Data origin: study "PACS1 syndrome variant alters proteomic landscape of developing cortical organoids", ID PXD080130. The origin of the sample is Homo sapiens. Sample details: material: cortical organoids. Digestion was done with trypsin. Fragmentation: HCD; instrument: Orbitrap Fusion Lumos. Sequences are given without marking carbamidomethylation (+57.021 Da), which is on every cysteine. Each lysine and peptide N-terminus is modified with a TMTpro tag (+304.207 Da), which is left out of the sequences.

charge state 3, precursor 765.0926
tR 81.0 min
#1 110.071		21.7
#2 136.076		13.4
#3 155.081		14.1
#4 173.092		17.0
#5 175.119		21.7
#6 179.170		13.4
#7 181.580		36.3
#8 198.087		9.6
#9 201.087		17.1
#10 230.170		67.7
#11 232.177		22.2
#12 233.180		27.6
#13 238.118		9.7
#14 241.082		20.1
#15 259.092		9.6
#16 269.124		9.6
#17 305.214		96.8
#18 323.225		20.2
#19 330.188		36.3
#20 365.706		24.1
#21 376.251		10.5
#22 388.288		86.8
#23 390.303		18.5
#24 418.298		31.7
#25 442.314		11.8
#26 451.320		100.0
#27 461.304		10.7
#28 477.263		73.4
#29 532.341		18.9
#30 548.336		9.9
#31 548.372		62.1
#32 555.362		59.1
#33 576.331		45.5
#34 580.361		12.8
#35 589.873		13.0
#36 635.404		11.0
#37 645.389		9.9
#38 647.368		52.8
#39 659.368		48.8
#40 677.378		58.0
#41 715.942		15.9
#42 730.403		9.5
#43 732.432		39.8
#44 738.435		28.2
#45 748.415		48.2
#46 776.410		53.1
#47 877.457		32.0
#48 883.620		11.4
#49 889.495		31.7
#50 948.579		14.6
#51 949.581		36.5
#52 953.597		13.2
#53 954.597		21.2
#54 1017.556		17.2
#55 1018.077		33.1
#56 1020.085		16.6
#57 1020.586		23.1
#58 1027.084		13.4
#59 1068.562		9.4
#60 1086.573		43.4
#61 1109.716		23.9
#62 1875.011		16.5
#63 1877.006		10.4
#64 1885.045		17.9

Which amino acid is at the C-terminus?
Lysine, i.e. K.

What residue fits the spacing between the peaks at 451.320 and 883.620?
Subtraction gives 432.300, which matches the residue mass of lysine (K) with a TMTpro tag (432.302).

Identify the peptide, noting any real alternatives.
1) LNDELQS(ph)PEKK (confidence 99%)

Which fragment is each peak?
ion	m/z
tag ion	305.214
a1	390.303
b1	418.298
y2++	442.314
y1	451.320
b2	532.341
y4++	555.362
y5-H3PO4++	589.873
b3	647.368
parent-H3PO4+++	732.432
a4	748.415
b4	776.410
y2	883.620
b5	889.495
b6	1017.556
b7-H3PO4	1086.573
y4	1109.716

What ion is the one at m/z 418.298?
The ion observed at m/z 418.298 is b1. It represents the first residue (L), charge 1+.

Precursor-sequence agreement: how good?
Since the calculated m/z is 765.0922, the error works out to +0.5 ppm.

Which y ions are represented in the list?
y1, y2 and y4.

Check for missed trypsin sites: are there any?
Cleavage was missed after K10, for a total of 1.